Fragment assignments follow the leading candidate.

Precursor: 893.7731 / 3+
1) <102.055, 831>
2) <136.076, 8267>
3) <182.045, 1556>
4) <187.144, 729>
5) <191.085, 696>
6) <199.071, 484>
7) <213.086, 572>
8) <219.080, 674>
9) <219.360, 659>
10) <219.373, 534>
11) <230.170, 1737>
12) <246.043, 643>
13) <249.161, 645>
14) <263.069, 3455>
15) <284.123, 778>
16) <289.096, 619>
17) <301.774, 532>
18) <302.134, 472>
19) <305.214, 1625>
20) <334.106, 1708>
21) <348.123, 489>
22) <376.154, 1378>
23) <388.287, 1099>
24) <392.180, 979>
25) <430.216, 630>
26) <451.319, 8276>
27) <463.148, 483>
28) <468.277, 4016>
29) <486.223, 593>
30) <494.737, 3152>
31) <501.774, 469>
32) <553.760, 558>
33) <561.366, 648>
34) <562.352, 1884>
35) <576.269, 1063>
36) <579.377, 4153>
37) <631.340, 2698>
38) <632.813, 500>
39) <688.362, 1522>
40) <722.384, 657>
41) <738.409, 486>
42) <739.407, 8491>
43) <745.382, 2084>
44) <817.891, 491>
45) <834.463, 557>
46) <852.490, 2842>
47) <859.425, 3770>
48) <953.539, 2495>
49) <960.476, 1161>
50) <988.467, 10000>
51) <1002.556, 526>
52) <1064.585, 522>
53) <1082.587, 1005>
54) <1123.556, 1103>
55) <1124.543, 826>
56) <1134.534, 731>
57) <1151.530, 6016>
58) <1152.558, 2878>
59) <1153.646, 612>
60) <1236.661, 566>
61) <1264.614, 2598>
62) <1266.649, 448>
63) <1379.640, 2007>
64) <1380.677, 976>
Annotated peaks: y1 +K(+304.21) at 451.319 | y2 +Q at 579.377 | y3 +C(+57.02) at 739.407 | y4 +L at 852.490 | y5 +T at 953.539 | y6 +E at 1082.587 | b1 +(+304.21)-Y at 468.277 | b2 +Y at 631.340 | b3 +G at 688.362 | b4 +G at 745.382 | b5 +N at 859.425 | b6 +E at 988.467 | b7 +Y at 1151.530 | b8 +I at 1264.614 | b9 +D at 1379.640 | y2-H2O at 561.366 | y2-NH3 at 562.352 | y3-NH3 at 722.384 | y8-CH4SO at 1236.661 | a6 at 960.476 | M(+15.99)A-CO internal at 191.085 | M(+15.99)A internal at 219.080 | DM(+15.99) internal at 263.069 | AET-H2O internal at 284.123 | C(+57.02)Q internal at 289.096 | AET internal at 302.134 | DM(+15.99)A internal at 334.106 | M(+15.99)AE internal at 348.123 | IDM(+15.99) internal at 376.154 | YID internal at 392.180 | DM(+15.99)AE internal at 463.148 | immonium E at 102.055 | immonium Y at 136.076 | tag ion at 305.214
Putative peptide: (+304.21)-YYGGNEYIDM(+15.99)AETLC(+57.02)QK(+304.21)
Match probability: 99%
Modified residues: a TMTpro tag on the N-terminus, oxidation on M10, carbamidomethylation on C15 and a TMTpro tag on K17
Chemical formula: C105[13C]14H181N23[15N]4O38S2
Mass error: +4.5 ppm
Intensity explained: 77%
Cleavages seen: 15 of 16
Precursor neutral mass: 2678.297 Da

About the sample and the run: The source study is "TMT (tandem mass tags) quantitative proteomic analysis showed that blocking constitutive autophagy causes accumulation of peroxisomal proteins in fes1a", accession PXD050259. The sample was prepared from Arabidopsis thaliana. Recorded for this sample: material: seedlings; medium: MS solid medium. enzyme=trypsin. The instrument was Q Exactive HF, and the fragmentation method was HCD.